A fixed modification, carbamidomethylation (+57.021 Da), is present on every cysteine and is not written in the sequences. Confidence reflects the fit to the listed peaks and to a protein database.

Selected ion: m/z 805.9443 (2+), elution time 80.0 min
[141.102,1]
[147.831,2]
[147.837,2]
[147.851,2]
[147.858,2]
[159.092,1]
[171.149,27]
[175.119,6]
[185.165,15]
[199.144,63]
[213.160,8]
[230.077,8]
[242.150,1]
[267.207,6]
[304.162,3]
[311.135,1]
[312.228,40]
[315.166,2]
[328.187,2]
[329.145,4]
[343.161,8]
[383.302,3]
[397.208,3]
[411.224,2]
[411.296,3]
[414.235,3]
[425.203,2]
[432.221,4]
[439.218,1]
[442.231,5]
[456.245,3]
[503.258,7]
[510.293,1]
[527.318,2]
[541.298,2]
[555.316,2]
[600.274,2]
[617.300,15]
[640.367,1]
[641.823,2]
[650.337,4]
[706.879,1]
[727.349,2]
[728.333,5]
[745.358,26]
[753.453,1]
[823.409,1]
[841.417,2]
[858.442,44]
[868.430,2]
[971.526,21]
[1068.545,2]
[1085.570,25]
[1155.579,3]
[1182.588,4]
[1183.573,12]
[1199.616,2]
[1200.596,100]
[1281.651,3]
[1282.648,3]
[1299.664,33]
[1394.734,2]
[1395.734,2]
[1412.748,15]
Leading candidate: VVLVN(deam)NILQNAQER (very strong, 99%)
Mods: deamidation on N5; Molecular formula: C69H119N21O23; Calculated mass: 1609.8788 Da; Matched intensity: 92%; Bond coverage: 12 of 13; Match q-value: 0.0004; Protein: SNARE-associated protein Snapin (Snapin, Q9Z266); Residues: 92-105; Measured neutral mass: 1609.874 Da
Peak assignments: 171.149: a2 | 175.119: y1 | 185.165: int. VL-CO | 199.144: b2 | 213.160: int. VL | 230.077: int. N(deam)N | 242.150: int. LQ | 304.162: y2 | 312.228: b3 | 328.187: int. LVN(deam) | 329.145: int. VN(deam)N | 343.161: int. N(deam)NI | 383.302: a4 | 411.296: b4 | 432.221: y3 | 442.231: int. LVN(deam)N | 456.245: int. N(deam)NIL | 503.258: y4 | 600.274: y5-NH3 | 617.300: y5 | 640.367: b6 | 641.823: y11-NH3 2+ | 650.337: y11 2+ | 706.879: y12 2+ | 727.349: y6-H2O | 728.333: y6-NH3 | 745.358: y6 | 753.453: b7 | 841.417: y7-NH3 | 858.442: y7 | 971.526: y8 | 1068.545: y9-NH3 | 1085.570: y9 | 1182.588: y10-H2O | 1183.573: y10-NH3 | 1200.596: y10 | 1281.651: y11-H2O | 1282.648: y11-NH3 | 1299.664: y11 | 1394.734: y12-H2O | 1395.734: y12-NH3 | 1412.748: y12

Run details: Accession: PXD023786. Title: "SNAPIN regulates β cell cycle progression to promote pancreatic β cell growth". Sample: Mus musculus. The sample: strain: Min6; material: pancreatic beta cell line cells; treatment: anti-Flag pull-down; extract: Flag immunoprecipitation eluate. Digested with trypsin. Instrument used: Orbitrap Fusion Lumos. Fragmentation used: HCD.